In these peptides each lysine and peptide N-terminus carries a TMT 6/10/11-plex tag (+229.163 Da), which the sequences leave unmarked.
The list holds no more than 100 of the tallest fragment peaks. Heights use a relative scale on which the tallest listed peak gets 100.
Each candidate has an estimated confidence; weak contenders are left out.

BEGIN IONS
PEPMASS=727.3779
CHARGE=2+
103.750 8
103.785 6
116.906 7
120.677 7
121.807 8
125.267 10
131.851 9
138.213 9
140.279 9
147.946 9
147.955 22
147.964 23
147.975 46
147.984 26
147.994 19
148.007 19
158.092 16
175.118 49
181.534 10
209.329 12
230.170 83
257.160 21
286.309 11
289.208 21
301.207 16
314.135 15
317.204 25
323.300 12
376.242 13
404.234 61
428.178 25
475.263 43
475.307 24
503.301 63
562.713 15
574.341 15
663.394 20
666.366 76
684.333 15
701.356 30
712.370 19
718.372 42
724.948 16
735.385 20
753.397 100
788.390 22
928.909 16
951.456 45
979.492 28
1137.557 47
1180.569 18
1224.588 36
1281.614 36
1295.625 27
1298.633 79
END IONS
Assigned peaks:
175.118,y1 +R
475.263,y4 +SNV
701.356,y6 +PE
788.390,y7 +S
951.456,y8 +Y
1137.557,y10 +SV
317.204,b1 +S
404.234,b2 +S
503.301,b3 +V
666.366,b4 +Y
753.397,b5 +S
979.492,b7 +PE
1180.569,b9 +SN
158.092,y1-NH3
257.160,y2-NH3
684.333,y6-NH3
735.385,b5-H2O
289.208,a1
376.242,a2
475.307,a3
718.372,precursor-H2O^2
314.135,int. SPE
428.178,int. PESN
230.170,cleaved tag
Best hit: SSVYSPESNVR [99%]
Modified residues: only the fixed ones
Elemental formula: C59[13C]4H101N16[15N]O22
Precursor mass error: +0.1 ppm
Bond coverage: 8 of 10
Protein match: Inositol hexakisphosphate and diphosphoinositol-pentakisphosphate kinase (PPIP5K2, A0A8C0MQ07)
Residues: 219-229
Precursor neutral mass: 1452.741 Da
Order not fixed by the main ion series: P6-E7, S8-N9

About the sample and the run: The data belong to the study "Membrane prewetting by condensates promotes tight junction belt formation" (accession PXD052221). The sample was obtained from Canis lupus familiaris. Experimental condition: strain: MDCK-II. Proteolysis: trypsin. Spectrometer: Orbitrap Fusion Lumos.